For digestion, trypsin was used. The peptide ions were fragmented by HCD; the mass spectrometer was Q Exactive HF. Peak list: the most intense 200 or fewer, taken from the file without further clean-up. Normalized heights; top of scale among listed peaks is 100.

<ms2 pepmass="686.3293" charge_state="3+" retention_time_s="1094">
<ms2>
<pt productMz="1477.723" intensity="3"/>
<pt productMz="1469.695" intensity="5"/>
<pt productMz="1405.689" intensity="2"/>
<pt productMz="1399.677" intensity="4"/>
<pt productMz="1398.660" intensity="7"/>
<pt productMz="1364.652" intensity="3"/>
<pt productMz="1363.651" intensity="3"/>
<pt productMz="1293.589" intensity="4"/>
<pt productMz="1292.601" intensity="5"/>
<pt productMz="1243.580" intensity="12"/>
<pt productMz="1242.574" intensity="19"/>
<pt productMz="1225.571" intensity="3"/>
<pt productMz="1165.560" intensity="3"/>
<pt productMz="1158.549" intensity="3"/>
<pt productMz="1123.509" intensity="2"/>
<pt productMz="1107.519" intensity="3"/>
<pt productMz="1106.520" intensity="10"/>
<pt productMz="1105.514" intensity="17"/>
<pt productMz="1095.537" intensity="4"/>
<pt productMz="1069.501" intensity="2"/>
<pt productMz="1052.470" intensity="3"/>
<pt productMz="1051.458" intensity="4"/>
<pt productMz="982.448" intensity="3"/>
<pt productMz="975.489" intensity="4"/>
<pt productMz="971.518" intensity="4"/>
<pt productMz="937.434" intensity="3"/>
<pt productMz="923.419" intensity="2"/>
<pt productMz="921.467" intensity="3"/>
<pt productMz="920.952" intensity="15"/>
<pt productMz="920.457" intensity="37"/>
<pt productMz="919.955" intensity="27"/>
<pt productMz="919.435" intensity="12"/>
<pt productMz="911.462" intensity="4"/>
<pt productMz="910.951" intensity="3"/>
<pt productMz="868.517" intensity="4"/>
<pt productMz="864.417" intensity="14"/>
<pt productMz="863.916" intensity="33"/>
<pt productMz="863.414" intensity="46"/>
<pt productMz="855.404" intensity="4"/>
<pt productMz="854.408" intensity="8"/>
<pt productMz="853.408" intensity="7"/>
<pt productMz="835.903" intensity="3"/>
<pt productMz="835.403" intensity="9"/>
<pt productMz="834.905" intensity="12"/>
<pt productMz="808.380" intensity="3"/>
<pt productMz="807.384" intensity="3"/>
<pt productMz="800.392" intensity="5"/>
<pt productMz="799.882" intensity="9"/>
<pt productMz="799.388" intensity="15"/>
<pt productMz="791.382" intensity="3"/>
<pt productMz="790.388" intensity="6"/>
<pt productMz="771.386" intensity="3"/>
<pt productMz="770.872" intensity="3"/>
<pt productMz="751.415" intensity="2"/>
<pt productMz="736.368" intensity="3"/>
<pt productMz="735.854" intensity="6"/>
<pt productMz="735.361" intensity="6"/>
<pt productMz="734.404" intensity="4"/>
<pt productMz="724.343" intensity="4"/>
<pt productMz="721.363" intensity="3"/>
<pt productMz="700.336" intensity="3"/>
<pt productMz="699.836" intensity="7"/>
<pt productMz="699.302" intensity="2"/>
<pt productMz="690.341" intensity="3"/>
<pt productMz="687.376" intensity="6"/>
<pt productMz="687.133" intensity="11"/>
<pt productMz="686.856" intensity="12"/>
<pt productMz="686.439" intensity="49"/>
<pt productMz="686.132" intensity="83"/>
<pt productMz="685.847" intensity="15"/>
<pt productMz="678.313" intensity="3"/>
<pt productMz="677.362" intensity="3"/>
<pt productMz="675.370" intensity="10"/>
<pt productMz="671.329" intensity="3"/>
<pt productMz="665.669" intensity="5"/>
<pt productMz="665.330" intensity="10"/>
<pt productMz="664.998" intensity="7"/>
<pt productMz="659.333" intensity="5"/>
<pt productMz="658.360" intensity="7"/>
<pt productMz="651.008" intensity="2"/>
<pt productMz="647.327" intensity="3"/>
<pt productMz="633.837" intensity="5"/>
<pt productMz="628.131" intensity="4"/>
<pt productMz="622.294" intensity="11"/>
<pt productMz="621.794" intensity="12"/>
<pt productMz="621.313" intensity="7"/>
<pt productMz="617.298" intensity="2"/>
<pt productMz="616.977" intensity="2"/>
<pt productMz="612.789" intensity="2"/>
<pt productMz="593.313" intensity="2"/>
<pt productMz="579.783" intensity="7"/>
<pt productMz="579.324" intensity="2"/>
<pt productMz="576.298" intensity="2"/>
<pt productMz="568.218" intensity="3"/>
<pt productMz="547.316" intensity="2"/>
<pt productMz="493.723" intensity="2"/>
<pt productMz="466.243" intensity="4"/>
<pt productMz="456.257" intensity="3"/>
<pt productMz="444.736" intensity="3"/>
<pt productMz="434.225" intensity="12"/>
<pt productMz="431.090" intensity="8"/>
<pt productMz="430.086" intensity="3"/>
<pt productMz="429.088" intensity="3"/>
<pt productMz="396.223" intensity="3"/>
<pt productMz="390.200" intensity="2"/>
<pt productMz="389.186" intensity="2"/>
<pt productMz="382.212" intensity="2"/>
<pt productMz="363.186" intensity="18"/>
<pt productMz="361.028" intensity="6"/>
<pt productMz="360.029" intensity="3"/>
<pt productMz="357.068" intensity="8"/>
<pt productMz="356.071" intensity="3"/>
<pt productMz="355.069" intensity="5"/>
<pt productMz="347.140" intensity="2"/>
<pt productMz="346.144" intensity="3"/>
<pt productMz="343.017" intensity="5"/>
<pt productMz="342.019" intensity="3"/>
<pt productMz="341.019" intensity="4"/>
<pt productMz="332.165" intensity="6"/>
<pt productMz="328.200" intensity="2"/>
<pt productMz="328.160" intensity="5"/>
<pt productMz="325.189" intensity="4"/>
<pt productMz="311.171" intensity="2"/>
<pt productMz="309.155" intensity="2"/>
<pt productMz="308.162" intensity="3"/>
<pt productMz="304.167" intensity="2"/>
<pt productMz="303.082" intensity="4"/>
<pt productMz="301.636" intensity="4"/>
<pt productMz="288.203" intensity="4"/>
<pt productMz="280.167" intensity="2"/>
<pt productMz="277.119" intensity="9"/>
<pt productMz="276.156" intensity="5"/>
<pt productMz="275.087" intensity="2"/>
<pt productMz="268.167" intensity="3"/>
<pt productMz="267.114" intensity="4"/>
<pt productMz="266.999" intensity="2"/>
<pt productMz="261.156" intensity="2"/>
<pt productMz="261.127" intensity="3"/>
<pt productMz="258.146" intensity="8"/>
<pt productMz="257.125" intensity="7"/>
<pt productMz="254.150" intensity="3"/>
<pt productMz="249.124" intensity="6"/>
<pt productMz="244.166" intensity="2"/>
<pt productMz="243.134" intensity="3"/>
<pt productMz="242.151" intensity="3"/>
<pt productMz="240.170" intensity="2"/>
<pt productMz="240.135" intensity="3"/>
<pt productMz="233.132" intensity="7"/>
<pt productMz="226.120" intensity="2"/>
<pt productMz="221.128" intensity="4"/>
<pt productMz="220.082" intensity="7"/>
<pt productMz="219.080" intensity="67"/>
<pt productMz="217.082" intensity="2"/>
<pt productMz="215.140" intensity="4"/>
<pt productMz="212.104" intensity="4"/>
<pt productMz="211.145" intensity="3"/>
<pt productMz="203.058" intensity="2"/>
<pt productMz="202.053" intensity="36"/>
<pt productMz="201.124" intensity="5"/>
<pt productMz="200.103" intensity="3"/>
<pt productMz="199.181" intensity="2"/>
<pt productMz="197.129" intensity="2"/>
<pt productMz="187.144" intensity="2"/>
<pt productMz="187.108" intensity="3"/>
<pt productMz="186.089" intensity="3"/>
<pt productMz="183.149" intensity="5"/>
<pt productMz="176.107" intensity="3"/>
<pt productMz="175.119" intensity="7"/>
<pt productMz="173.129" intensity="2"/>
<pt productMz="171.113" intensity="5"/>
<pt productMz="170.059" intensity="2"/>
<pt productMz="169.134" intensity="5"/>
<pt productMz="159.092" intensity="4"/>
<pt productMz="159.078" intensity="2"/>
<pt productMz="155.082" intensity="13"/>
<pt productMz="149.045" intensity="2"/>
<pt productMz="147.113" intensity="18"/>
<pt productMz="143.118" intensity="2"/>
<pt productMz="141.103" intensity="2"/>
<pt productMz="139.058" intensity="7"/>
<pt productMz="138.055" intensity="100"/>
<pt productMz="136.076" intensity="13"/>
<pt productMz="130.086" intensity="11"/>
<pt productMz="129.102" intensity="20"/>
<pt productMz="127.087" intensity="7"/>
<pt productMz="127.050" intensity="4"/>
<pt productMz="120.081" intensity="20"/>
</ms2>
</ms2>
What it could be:
#1 AM[Oxidation]IGAGAAGVHWEDQLASEK [0.99]
Mods: oxidation on M2; Backbone bonds with an ion: 18 of 19; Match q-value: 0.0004
Ions assigned: b(2) = 219.080, y(17)^2+ = 863.414, y(18)^2+ 13C = 920.457, y(17)^2+ 13C = 863.916, y(18)^2+ = 919.955, y(1)-H2O = 129.102, y(10) = 1242.574, y(1) = 147.113, y(3) = 363.186, y(9) = 1105.514, y(18)^2+ 13C2 = 920.952, y(15)^2+ = 799.388, y(17)^2+ 13C2 = 864.417, b(2)-CH4SO = 155.082, y(10)^2+ = 621.794, y(16)^2+ = 834.905, y(4) = 434.225, y(8) = 919.435, y(10) 13C = 1243.580, y(10)^2+ 13C = 622.294, y(1)-NH3 = 130.086, p-CH4SO^3+ 13C = 665.330, y(6) = 675.370, y(9) 13C = 1106.520, y(16)^2+ 13C = 835.403, y(17)-H2O^2+ = 854.408, y(2)-H2O = 258.146, y(12)^2+ = 699.836, internal-GAGA = 257.125, b(2) 13C = 220.082, p-CH4SO^3+ = 664.998, y(12) = 1398.660, b(3) = 332.165, y(13)^2+ = 735.361, y(7) = 790.388, y(2) = 276.156, p-CH4SO^3+ 13C2 = 665.669, y(13) = 1469.695, W immonium = 159.092, b(4)-CH4SO = 325.189, b(3)-CH4SO = 268.167, y(12)^2+ 13C = 700.336, y(16)^2+ 13C2 = 835.903, internal-IGA = 242.151, internal-GAG = 186.089, b(5)-CH4SO = 396.223, y(9) 13C2 = 1107.519, y(14)^2+ = 770.872, y(18)-H2O^2+ = 910.951, internal-HWED = 568.218, y(11)^2+ = 671.329, internal-AGA = 200.103, b(10)-CH4SO = 751.415, a(3) = 304.167, b(4) = 389.186, y(10)-H2O^2+ = 612.789, y(5) = 547.316